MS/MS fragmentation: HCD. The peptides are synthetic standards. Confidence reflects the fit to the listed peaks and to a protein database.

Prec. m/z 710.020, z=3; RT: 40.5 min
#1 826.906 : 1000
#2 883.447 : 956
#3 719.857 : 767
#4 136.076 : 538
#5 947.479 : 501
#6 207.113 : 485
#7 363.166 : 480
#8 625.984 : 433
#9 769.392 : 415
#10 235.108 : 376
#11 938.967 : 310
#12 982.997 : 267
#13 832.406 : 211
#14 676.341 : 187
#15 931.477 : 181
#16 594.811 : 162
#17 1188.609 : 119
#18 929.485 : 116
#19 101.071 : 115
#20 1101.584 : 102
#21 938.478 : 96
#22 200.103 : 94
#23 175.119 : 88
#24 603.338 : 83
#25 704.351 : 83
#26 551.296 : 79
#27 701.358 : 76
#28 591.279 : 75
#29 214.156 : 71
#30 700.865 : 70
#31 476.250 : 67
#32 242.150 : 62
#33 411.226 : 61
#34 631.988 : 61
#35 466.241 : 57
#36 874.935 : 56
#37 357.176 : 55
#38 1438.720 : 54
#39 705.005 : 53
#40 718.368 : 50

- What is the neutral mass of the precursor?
  Computed: 2127.038 Da. Method: (m/z − 1.00728) × 3.

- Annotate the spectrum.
    175.119 y(1) +R
  603.338 y(4) +NWK
  718.368 y(5) +D
  832.406 y(6) +N
  931.477 y(7) +V
  466.241 y(7)^2+
  1101.584 y(9) +GL
  551.296 y(9)^2+
  1188.609 y(10) +S
  594.811 y(10)^2+
  676.341 y(11)^2+ +Y
  1438.720 y(12) +S
  719.857 y(12)^2+
  769.392 y(13)^2+ +V
  826.906 y(14)^2+ +D
  883.447 y(15)^2+ +L
  947.479 y(16)^2+ +Q
  631.988 y(16)^3+
  982.997 y(17)^2+ +A
  235.108 b(2) +YA
  363.166 b(3) +Q
  476.250 b(4) +L
  591.279 b(5) +D
  874.935 y(15)-17^2+
  938.478 y(16)-18^2+
  938.967 y(16)-17^2+
  207.113 a(2)
  704.351 parent-17^3+
  200.103 AQ internal
  214.156 QL-28 internal
  242.150 QL internal
  357.176 QLD internal
  101.071 imm. Q
  136.076 imm. Y

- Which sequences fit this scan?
  YAQLDVSYSGLVNDNWKR (99%)